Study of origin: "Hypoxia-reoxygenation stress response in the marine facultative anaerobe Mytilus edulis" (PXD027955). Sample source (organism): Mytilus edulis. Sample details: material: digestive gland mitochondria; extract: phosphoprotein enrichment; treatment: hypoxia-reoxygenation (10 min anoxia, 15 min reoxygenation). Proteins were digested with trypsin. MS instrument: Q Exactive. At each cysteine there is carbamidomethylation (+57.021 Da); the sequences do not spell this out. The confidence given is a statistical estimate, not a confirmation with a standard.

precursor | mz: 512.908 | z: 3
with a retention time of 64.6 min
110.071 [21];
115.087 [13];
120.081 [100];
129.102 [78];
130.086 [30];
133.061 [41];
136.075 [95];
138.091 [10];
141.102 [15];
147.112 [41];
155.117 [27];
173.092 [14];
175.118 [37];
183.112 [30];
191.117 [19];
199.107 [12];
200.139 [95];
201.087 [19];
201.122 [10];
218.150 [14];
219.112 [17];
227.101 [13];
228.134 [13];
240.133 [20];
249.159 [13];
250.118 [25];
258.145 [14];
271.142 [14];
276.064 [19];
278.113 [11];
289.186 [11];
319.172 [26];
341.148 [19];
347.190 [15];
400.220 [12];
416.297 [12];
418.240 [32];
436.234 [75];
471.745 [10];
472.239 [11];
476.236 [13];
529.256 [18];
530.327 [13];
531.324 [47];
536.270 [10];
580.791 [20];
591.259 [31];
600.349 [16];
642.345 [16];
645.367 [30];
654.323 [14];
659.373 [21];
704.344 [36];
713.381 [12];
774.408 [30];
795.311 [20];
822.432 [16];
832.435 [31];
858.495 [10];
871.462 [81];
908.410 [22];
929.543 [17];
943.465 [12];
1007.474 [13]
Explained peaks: y1 +R (175.12) | y3 +LK (416.30) | y4 +D (531.32) | y5 +N (645.37) | y6 +E (774.41) | y7 +P (871.46) | y7++ (436.23) | b2 +DC (276.06) | y3-NH3++ (200.14) | imm. Y (136.08)
Call: DCNYLPENDLKR
Confidence in the match: 99%
Modifications: only the fixed ones | Formula: C64H101N19O23S | Protein: Serine/threonine-protein phosphatase (MEDL_33819, A0A8S3SQM5) | Organism: Mytilus edulis
Another precursor seems to contribute: KAEAELAYELQAAK [z=3] - y1 (147.11) | y2 (218.15) | y3 (289.19) | b4 (400.22) | y5 (530.33) | b6 (642.35) | y6 (659.37) | b7 (713.38) | y7 (822.43)